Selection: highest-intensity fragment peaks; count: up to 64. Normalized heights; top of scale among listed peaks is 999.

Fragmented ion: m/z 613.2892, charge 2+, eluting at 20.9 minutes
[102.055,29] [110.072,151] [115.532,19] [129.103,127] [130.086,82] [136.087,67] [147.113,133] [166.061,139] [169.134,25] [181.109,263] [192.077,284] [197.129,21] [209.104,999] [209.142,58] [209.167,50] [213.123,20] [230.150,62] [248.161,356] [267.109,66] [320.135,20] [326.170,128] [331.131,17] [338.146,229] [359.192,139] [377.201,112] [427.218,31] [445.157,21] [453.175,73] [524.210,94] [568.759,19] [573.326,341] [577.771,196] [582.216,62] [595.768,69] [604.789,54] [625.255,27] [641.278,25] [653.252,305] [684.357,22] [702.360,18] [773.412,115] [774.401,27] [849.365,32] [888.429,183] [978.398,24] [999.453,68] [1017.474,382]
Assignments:
102.055 → imm E
110.072 → imm H
129.103 → y1-H2O
130.086 → y1-NH3
147.113 → y1
169.134 → int PV-CO
181.109 → a2
197.129 → int PV
209.104 → b2
230.150 → y2-H2O
248.161 → y2
267.109 → int HE
320.135 → b3-H2O
326.170 → int EPV
338.146 → b3
359.192 → y3-H2O
377.201 → y3
427.218 → int PVET
445.157 → int EDAE
453.175 → b4
524.210 → b5
568.759 → y10-H2O^2
573.326 → y5
577.771 → y10^2
625.255 → a6
653.252 → b6
684.357 → y6-H2O
702.360 → y6
773.412 → y7
888.429 → y8
1017.474 → y9
First choice: AHEDAEPVETK (very high)
Monoisotopic mass: 1224.5622 Da; Explained intensity: 82%; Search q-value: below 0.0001; Protein: Sec-independent protein translocase protein TatA (tatA, A0A9R0NZE8); Protein's organism: Amycolatopsis mediterranei; Neutral mass: 1224.564 Da

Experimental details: organism=Amycolatopsis mediterranei S699. Proteolysis: trypsin. Note that the instrument was Q Exactive.